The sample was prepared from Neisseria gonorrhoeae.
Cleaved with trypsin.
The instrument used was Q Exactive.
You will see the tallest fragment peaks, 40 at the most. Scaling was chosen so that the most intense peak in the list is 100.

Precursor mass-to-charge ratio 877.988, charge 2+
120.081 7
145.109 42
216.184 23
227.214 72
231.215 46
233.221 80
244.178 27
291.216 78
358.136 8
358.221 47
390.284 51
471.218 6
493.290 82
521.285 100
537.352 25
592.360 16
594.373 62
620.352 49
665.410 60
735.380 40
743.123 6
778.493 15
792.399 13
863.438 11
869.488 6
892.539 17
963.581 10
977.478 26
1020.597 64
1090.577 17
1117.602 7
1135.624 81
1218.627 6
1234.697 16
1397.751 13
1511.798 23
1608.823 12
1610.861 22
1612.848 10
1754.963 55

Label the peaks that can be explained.
  291.216 y1
  390.284 y2
  537.352 y3
  594.373 y4
  665.410 y5
  778.493 y6
  892.539 y7
  963.581 y8
  1020.597 y9
  1135.624 y10
  1234.697 y11
  1397.751 y12
  1511.798 y13
  244.178 b1
  358.221 b2
  521.285 b3
  620.352 b4
  735.380 b5
  792.399 b6
  863.438 b7
  977.478 b8
  1218.627 b11
  216.184 a1
  493.290 a3
  592.360 a4
  1754.963 p
  358.136 int(N[+0.9840]GAN)
  120.081 imm(F)
  145.109 tag ion

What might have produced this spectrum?
[+144.1021]-VNYVN[+0.9840]GANIAGFVK[+144.1021]
Match probability: 99%

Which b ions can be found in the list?
b1, b2, b3, b4, b5, b6, b7, b8 and b11.